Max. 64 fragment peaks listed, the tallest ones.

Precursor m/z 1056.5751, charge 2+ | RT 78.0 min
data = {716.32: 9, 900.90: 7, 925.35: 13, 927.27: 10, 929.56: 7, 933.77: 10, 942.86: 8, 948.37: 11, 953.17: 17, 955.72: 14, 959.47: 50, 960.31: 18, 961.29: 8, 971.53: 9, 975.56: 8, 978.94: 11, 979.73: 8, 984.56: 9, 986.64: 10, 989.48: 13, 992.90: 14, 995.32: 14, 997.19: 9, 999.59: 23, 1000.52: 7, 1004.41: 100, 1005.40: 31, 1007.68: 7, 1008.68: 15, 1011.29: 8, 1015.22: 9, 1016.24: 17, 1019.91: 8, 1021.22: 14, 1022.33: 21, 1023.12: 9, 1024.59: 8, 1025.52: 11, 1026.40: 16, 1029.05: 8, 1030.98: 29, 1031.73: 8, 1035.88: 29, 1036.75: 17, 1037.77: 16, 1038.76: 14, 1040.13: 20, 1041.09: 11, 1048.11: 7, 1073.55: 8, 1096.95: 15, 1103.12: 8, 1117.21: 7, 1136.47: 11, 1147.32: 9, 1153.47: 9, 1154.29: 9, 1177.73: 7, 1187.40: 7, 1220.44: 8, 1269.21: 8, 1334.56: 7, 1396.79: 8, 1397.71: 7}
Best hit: LTATAGDSPLLIGADN(+0.98)VLELK
Reliability: 30%
Other candidates: none found
Identified fragments: {"y6": 716.32, "y9": 959.47, "y9 M+1": 960.31, "b12": 1153.47, "b15": 1396.79, "b15 M+1": 1397.71}

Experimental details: Cleavage enzyme: trypsin. Peptides were fragmented with CID. Expect fragment mass errors of up to 0.5 m/z.